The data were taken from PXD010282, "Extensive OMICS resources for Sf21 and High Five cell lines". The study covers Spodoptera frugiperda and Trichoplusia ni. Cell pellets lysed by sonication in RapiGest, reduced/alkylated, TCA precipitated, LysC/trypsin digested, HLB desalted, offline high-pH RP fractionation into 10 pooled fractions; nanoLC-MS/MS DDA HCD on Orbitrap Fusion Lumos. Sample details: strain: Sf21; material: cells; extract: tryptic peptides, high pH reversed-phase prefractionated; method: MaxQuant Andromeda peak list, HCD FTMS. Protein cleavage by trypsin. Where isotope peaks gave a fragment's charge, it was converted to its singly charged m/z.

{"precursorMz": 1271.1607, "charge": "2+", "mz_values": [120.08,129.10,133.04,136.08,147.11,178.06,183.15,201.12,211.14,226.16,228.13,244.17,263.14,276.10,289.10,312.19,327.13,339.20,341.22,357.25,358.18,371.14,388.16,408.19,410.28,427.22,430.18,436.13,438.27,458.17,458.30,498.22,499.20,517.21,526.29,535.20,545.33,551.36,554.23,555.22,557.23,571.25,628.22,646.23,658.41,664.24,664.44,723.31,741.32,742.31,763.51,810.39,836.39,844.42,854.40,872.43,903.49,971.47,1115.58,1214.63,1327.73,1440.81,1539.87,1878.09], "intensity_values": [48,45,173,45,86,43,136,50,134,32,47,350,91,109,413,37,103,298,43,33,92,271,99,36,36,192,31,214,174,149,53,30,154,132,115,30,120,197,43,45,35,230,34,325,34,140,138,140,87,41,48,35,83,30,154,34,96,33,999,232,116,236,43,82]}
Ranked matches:
* EVC[Carbamidomethyl]QM[Oxidation]PLQVLLVPDNMLSTLPK | very high
PTMs: carbamidomethylation on C3 and oxidation on M5
Formula: C111H189N27O34S3
Theoretical neutral mass: 2540.3052 Da
Share of listed intensity explained: 81%
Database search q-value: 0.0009
Organism: Spodoptera frugiperda
Order not fixed by the main ion series: E1-Q4, P6-Q8, P13-D14, N15-M16
Peak labels:
- y1, 147.11
- y2, 244.17
- y3, 357.25
- y4, 458.30
- y5, 545.33
- y6, 658.41
- y8, 903.49
- y10, 1115.58
- y11, 1214.63
- y12, 1327.73
- y13, 1440.81
- y14, 1539.87
- y17, 1878.09
- b4, 517.21
- b5, 664.24
- y1-H2O, 129.10
- y2-H2O, 226.16
- b3-H2O, 371.14
- b4-H2O, 499.20
- b5-H2O, 646.23
- a2, 201.12
- PL-CO internal, 183.15
- PL internal, 211.14
- QV internal, 228.13
- QM[Oxidation] internal, 276.10
- C[Carbamidomethyl]Q internal, 289.10
- TLP internal, 312.19
- PDN internal, 327.13
- PLQ internal, 339.20
- LQV internal, 341.22
- M[Oxidation]PL internal, 358.18
- VC[Carbamidomethyl]Q internal, 388.16
- C[Carbamidomethyl]QM[Oxidation] internal, 436.13
- PLQV internal, 438.27
- PDNM internal, 458.17
- VC[Carbamidomethyl]QM[Oxidation] internal, 535.20
- PLQVL internal, 551.36
- PDNML internal, 571.25
- PLQVLL internal, 664.44
- imm(C(cam)), 133.04